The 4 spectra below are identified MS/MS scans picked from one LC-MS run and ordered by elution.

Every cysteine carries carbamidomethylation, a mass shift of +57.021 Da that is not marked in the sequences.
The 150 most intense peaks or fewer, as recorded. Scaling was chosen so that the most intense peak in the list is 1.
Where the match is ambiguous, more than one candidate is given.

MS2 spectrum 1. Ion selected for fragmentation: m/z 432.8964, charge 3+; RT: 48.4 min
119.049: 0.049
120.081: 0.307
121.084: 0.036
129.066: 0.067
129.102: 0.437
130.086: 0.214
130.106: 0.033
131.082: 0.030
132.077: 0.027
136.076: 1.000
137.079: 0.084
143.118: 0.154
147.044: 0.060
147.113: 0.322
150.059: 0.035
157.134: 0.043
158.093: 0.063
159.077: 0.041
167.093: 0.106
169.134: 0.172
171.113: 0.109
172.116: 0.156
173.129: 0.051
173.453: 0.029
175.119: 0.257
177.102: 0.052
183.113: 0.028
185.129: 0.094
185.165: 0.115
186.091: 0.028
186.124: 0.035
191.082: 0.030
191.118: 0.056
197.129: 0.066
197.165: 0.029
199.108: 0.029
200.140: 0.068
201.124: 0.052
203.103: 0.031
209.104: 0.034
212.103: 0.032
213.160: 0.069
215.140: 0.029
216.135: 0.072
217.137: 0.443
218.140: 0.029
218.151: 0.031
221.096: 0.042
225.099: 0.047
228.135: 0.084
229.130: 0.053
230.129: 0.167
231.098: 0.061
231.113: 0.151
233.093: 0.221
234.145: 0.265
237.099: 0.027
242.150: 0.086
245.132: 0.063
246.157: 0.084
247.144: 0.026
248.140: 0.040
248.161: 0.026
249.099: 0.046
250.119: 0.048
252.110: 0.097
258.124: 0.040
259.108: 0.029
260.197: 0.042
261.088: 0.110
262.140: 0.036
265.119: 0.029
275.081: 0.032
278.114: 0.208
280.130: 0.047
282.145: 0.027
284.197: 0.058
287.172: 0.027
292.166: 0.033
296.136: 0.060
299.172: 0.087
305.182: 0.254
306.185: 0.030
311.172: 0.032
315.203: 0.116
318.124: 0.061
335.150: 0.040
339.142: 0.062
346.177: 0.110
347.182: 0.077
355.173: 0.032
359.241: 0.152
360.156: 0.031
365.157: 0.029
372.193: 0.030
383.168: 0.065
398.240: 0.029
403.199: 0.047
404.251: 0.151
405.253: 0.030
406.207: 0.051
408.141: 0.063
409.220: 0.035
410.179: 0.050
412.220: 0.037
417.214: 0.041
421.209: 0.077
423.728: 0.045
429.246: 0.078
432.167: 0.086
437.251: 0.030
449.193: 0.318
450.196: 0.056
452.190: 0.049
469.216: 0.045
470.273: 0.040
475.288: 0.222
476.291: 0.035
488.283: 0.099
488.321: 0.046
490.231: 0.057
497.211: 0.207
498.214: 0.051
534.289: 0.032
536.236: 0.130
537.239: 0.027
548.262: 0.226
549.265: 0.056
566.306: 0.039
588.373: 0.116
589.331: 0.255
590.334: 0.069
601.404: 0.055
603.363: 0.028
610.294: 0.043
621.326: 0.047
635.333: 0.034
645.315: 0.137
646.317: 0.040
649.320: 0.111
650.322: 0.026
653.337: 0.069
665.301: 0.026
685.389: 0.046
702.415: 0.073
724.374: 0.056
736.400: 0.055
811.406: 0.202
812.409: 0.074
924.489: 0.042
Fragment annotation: 129.066: b2 | 129.102: y1-18 | 130.086: y1-17 | 130.106: y1-18 13C | 147.113: y1 | 200.140: y2-18 | 201.124: y2-17 | 218.151: y2 | 242.150: b3 | 315.203: y3 | 406.207: y8^2 | 409.220: y12^3 | 412.220: y4-17 | 429.246: y4 | 566.306: y5 | 635.333: y6-18 | 653.337: y6 | 724.374: y7 | 811.406: y8 | 812.409: y8 13C | 924.489: y9
Putative IDs:
1. AGIMISASHNPAK, probability 0.90
Mods: none | Explained intensity: 16% | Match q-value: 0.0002 | Residues whose order the peaks leave open: none
Apparently also in the isolation window: YNIAVASK/2 at m/z 433.24, with 234.145: y2 | 278.114: b2 | 305.182: y3 | 404.251: y4 | 475.288: y5 | 588.373: y6 | 702.415: y7

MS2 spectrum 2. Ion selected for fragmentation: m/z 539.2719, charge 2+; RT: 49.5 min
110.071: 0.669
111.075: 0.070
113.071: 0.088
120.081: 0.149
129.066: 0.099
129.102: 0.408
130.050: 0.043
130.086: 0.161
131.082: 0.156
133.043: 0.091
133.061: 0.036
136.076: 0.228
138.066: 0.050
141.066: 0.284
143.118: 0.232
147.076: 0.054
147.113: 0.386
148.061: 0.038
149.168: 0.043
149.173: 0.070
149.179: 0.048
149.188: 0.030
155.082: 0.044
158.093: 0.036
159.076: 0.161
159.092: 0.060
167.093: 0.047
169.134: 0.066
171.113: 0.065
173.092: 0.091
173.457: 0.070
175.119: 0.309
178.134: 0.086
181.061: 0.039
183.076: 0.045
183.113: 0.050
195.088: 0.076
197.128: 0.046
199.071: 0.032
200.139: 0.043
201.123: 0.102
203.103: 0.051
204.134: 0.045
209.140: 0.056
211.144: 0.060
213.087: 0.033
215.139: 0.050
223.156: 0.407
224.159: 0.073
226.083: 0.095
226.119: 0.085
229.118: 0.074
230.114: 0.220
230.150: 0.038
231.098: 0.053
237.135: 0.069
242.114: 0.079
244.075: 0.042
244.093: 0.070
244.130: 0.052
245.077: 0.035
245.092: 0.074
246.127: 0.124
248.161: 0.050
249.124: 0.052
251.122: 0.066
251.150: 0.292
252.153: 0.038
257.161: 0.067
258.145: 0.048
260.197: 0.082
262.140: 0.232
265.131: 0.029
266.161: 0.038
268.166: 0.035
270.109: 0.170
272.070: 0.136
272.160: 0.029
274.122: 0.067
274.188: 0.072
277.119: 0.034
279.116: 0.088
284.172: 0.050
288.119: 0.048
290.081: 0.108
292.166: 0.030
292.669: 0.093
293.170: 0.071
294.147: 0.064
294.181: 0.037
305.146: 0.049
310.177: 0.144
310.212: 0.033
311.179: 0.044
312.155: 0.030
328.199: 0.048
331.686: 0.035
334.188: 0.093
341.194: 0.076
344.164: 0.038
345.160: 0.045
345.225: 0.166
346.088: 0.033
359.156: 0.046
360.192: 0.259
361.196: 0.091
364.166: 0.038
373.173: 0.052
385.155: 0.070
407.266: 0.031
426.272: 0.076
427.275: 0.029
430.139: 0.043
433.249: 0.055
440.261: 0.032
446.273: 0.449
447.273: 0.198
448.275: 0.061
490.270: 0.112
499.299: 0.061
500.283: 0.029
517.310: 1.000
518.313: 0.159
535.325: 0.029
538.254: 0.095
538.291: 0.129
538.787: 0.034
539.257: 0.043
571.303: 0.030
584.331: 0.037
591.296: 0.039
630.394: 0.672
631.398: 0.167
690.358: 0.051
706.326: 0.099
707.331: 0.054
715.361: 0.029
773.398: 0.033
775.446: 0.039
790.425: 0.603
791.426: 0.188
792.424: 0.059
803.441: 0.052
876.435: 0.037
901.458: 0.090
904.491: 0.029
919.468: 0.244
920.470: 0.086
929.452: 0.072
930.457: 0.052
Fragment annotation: 131.082: a2 | 133.043: immonium C(cam) | 141.066: b2-18 | 158.093: y1-17 | 159.076: b2 | 175.119: y1 | 226.119: internal ATA-18 | 244.130: internal ATA | 257.161: y2-17 | 270.109: b3-18 | 272.160: internal TAV | 274.188: y2 | 288.119: b3 | 328.199: y3-17 | 345.160: internal CLA | 345.225: y3 | 430.139: b4-18 | 446.273: y4 | 499.299: y5-18 | 500.283: y5-17 | 517.310: y5 | 518.313: y5 13C | 630.394: y6 | 631.398: y6 13C | 773.398: y7-17 | 790.425: y7 | 791.426: y7 13C | 792.424: y7 13C2 | 901.458: y8-18 | 919.468: y8 | 920.470: y8 13C
Putative IDs:
1. GTECLATAVR, probability 0.99
Mods: only the fixed ones | Explained intensity: 36% | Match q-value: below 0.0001 | Residues whose order the peaks leave open: G1-T2
Apparently also in the isolation window: HIPVHVTEQMVGHK/3 at m/z 537.95, with 147.113: y1 | 251.150: b2 | 284.172: y2 | 341.194: y3 | 440.261: y4 | 447.273: b4 | 571.303: y5 | 584.331: b5 | 929.452: y8

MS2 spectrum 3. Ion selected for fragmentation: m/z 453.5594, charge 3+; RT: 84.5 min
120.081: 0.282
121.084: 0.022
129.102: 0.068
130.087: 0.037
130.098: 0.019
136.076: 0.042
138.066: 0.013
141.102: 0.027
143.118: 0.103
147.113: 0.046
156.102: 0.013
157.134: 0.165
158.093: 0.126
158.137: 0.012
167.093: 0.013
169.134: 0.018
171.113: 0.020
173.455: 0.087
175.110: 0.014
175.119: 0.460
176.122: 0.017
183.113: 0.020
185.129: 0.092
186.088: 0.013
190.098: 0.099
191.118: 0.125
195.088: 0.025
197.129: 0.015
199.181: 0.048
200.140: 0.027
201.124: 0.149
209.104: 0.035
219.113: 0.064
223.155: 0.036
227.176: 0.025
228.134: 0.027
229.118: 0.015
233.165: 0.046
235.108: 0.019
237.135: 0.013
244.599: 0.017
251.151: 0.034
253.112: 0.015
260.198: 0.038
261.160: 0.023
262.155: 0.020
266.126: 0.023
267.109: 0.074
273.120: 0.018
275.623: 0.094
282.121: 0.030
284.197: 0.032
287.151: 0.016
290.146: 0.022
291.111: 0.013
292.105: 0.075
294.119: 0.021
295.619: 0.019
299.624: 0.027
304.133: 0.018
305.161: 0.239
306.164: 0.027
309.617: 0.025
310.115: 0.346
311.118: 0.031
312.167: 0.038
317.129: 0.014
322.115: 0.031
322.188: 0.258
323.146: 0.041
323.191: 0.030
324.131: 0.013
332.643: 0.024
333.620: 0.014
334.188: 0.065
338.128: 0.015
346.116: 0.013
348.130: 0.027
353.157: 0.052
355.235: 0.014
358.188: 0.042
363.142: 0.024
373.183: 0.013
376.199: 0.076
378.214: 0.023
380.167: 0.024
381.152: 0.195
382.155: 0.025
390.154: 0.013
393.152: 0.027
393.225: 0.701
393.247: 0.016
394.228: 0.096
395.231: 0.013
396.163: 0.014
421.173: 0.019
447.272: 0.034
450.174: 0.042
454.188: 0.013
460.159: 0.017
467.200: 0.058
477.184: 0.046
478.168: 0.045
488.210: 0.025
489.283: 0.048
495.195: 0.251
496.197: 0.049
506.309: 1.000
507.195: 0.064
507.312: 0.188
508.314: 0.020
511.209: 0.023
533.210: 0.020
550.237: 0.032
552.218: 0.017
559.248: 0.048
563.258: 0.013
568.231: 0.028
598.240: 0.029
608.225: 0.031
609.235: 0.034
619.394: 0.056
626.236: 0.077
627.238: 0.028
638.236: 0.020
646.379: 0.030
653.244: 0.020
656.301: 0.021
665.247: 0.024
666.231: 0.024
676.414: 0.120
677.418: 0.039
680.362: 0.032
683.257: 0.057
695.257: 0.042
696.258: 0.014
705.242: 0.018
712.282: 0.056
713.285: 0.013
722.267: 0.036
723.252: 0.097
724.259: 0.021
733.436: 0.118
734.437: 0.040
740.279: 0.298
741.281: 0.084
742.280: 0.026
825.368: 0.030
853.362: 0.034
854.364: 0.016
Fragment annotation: 120.081: immonium F | 121.084: immonium F 13C | 143.118: internal GI-28 | 157.134: internal LA-28 | 158.093: y1-17 | 158.137: internal LA-28 13C | 167.093: internal GH-28 | 171.113: internal GI | 175.119: y1 | 176.122: y1 13C | 185.129: internal LA | 186.088: internal AN | 191.118: internal AF-28 | 195.088: internal GH | 199.181: internal IL-28 | 209.104: internal HA | 219.113: internal AF | 227.176: internal IL | 228.134: internal GGI | 266.126: internal GHA | 282.121: a3 | 284.197: internal GIL | 292.105: b3-18 | 305.161: y2-17 | 306.164: y2-17 13C | 310.115: b3 | 311.118: b3 13C | 317.129: internal ANM | 322.188: y2 | 323.146: internal HAN | 323.191: y2 13C | 333.620: b7-17^2 | 353.157: a4 | 355.235: internal GILA | 363.142: b4-18 | 376.199: y3-17 | 380.167: internal GHAN | 381.152: b4 | 382.155: b4 13C | 393.225: y3 | 394.228: y3 13C | 395.231: y3 13C2 | 454.188: internal HANM | 467.200: a5 | 477.184: b5-18 | 478.168: b5-17 | 489.283: y4-17 | 495.195: b5 | 496.197: b5 13C | 506.309: y4 | 507.312: y4 13C | 508.314: y4 13C2 | 598.240: a6 | 608.225: b6-18 | 619.394: y5 | 626.236: b6 | 627.238: b6 13C | 665.247: b7-18 | 666.231: b7-17 | 676.414: y6 | 677.418: y6 13C | 683.257: b7 | 712.282: a8 | 713.285: a8 13C | 722.267: b8-18 | 723.252: b8-17 | 724.259: b8-17 13C | 733.436: y7 | 734.437: y7 13C | 740.279: b8 | 741.281: b8 13C | 742.280: b8 13C2 | 825.368: a9 | 853.362: b9 | 854.364: b9 13C
Putative IDs:
1. DGHANMGGILAFR, probability 0.99
Mods: none | Explained intensity: 76% | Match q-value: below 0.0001 | Residues whose order the peaks leave open: D1-H3

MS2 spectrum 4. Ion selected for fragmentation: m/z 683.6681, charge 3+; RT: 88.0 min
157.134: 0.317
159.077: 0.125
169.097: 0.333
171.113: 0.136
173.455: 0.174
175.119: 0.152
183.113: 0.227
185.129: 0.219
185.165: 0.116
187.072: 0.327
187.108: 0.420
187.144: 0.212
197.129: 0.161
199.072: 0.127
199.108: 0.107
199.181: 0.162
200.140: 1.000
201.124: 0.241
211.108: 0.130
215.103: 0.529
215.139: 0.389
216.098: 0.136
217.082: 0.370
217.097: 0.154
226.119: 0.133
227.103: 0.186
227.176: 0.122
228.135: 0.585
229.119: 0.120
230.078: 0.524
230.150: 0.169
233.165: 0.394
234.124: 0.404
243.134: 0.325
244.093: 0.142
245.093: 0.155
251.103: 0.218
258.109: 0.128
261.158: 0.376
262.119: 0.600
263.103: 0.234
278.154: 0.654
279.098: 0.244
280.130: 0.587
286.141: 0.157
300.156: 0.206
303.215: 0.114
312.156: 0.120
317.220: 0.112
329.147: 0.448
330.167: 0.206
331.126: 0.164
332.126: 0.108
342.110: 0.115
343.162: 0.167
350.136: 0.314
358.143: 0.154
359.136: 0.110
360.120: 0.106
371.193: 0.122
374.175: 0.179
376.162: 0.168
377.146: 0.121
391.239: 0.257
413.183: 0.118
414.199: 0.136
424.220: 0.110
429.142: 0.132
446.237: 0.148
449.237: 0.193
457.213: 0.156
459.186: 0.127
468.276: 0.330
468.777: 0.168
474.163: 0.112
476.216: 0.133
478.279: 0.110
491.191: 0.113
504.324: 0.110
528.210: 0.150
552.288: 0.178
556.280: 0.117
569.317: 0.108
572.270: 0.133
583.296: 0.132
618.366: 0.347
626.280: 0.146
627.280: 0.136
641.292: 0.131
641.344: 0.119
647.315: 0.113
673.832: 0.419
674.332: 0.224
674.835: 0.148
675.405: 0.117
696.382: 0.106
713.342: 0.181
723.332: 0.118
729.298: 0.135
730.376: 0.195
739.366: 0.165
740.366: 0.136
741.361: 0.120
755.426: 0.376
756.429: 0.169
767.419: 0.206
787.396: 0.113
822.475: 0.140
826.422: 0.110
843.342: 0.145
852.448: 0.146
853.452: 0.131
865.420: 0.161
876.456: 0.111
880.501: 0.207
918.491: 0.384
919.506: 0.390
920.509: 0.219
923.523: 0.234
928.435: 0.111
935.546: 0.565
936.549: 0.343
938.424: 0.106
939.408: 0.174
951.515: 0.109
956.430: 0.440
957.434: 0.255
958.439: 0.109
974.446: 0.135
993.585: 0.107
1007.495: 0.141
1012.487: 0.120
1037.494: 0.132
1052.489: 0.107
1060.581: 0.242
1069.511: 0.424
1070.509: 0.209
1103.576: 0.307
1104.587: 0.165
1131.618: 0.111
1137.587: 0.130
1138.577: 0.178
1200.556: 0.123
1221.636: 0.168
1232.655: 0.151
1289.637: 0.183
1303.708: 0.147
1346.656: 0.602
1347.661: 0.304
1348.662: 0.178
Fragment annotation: 187.108: a2 | 215.103: b2 | 228.135: internal LGG | 244.093: internal GGE | 278.154: y2 | 329.147: b3 | 376.162: internal NFN | 377.146: internal DNF | 391.239: y3 | 459.186: b4-17 | 476.216: b4 | 478.279: internal HNLL | 491.191: internal DNFN | 504.324: y4 | 552.288: y9^2 | 618.366: y5 | 673.832: y12^2 | 674.332: y12^2 13C | 674.835: y12^2 13C2 | 730.376: y13^2 | 755.426: y6 | 756.429: y6 13C | 787.396: y14^2 | 918.491: y7 | 1103.576: y9 | 1104.587: y9 13C | 1289.637: y11 | 1346.656: y12 | 1347.661: y12 13C | 1348.662: y12 13C2
Putative IDs:
1. VDNFNLGGEGQYHNLLMK, probability 0.99
Mods: none | Explained intensity: 26% | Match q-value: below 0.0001 | Residues whose order the peaks leave open: V1-D2, G8-E9, G10-Q11, M17-K18

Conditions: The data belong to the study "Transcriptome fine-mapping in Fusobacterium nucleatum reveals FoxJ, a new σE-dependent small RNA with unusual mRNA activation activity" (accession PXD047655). Taxon: Fusobacterium nucleatum subsp. nucleatum ATCC 23726. Experimental condition: strain: ATCC 23726; material: cells; genome: NZ_CP028109.1. The proteins had been digested by trypsin. Fragmentation by HCD; spectra measured on Orbitrap Fusion.